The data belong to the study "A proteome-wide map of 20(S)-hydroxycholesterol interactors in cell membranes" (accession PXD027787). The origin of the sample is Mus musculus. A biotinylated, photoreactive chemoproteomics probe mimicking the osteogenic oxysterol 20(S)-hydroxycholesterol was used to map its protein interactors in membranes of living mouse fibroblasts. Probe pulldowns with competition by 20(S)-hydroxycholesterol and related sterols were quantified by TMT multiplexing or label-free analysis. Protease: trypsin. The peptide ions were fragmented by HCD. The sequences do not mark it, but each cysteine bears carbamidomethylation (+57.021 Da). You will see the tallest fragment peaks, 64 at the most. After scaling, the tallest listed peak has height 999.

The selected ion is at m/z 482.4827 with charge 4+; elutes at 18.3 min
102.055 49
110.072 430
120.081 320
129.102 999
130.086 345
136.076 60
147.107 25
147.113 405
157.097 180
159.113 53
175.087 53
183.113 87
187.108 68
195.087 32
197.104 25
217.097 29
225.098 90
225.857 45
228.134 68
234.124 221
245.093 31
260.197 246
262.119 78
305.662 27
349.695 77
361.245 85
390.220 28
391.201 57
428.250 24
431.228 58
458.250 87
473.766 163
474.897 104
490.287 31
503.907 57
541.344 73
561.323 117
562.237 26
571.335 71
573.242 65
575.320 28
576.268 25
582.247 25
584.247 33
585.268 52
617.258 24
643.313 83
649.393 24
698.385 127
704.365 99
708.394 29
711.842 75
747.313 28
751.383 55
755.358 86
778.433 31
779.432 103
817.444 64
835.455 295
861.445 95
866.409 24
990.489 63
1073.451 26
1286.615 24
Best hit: [+43.0058]-LNFSHGTHEYHAETIK
Match confidence: 90%
Modifications: carbamylation on the N-terminus
Elemental formula: C85H123N25O27
Monoisotopic mass: 1925.9020 Da
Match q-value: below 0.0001
Protein's organism: Mus musculus
Observed mass: 1925.902 Da
Residues the ladder does not order: N2-F3, G6-H8
Ions assigned:
102.055 49 imm. E
110.072 430 imm. H
120.081 320 imm. F
129.102 999 a1
130.086 345 y1-NH3
136.076 60 imm. Y
147.107 25 none
147.113 405 y1
157.097 180 b1
159.113 53 none
175.087 53 none
183.113 87 none
187.108 68 none
195.087 32 HG internal
197.104 25 SH-CO internal
217.097 29 none
225.098 90 SH internal
225.857 45 none
228.134 68 none
234.124 221 NF-CO internal
245.093 31 none
260.197 246 y2
262.119 78 NF internal
305.662 27 none
349.695 77 y6++
361.245 85 y3
390.220 28 none
391.201 57 none
428.250 24 none
431.228 58 y7++
458.250 87 none
473.766 163 none
474.897 104 y12+++
490.287 31 y4
503.907 57 y13+++
541.344 73 none
561.323 117 y5
562.237 26 none
571.335 71 none
573.242 65 none
575.320 28 none
576.268 25 none
582.247 25 none
584.247 33 none
585.268 52 none
617.258 24 none
643.313 83 y11++
649.393 24 none
698.385 127 y6
704.365 99 none
708.394 29 none
711.842 75 y12++
747.313 28 none
751.383 55 none
755.358 86 y13++
778.433 31 none
779.432 103 none
817.444 64 none
835.455 295 none
861.445 95 y7
866.409 24 none
990.489 63 y8
1073.451 26 none
1286.615 24 none